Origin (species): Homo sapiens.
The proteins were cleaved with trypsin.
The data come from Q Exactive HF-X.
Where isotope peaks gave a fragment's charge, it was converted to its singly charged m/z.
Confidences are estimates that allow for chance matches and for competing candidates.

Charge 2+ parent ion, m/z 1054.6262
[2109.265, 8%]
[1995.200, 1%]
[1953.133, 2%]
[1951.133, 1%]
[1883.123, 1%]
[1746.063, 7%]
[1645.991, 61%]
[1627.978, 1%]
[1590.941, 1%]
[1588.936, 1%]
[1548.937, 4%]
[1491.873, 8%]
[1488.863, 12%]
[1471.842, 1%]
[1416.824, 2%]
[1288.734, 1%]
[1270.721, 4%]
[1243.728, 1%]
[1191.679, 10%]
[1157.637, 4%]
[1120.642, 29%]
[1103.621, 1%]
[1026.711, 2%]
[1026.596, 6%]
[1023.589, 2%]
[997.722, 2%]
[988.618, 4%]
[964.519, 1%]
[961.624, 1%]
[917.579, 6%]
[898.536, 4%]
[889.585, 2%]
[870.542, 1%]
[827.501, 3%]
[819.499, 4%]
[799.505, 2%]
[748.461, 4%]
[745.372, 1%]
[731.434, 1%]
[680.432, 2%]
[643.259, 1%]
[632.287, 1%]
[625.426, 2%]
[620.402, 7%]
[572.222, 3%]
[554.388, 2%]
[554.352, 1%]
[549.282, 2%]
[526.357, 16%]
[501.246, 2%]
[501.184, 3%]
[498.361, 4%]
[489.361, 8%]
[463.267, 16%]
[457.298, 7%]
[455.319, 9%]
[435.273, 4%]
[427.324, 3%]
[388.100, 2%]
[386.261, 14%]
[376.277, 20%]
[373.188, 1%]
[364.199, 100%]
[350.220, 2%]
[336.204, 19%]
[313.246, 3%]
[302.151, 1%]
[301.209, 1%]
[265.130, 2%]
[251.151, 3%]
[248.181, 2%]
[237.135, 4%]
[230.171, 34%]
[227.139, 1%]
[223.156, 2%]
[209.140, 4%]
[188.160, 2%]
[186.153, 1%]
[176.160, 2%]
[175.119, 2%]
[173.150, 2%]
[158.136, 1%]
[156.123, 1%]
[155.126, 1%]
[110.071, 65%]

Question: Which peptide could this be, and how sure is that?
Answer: [Acetyl]-ALHVPK[TMT6plex]APGFAQMLK[TMT6plex], 0.99

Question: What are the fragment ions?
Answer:
110.071  imm. H
209.140  int HV-CO
223.156  int LH-CO
227.139  b2
230.171  intact tag
237.135  int HV
251.151  int LH
302.151  int PGF
336.204  a3
350.220  int LHV
364.199  b3
373.188  int APGF
376.277  y1
427.324  int PK[TMT6plex]-CO
435.273  a4
455.319  int PK[TMT6plex]
463.267  b4
489.361  y2
501.246  int PGFAQ
526.357  int PK[TMT6plex]A
554.388  int VPK[TMT6plex]
620.402  y3
625.426  int VPK[TMT6plex]A
632.287  int PGFAQM
680.432  int PK[TMT6plex]APG
731.434  y4-NH3
748.461  y4
819.499  y5
827.501  int PK[TMT6plex]APGF
889.585  a6
917.579  b6
988.618  b7
1023.589  y7
1103.621  y8-NH3
1120.642  y8
1191.679  y9
1471.842  b12-NH3
1488.863  b12
1548.937  y10
1645.991  y11
1995.200  y14

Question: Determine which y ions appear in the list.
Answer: y1, y2, y3, y4, y5, y7, y8, y9, y10, y11 and y14.

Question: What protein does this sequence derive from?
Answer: T-complex protein 1 subunit theta (CCT8, P50990), residues 2 to 16.

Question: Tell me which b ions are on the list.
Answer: b2, b3, b4, b6, b7 and b12.

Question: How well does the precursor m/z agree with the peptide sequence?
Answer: Theoretical m/z = 1054.6264, thus error = -0.2 ppm.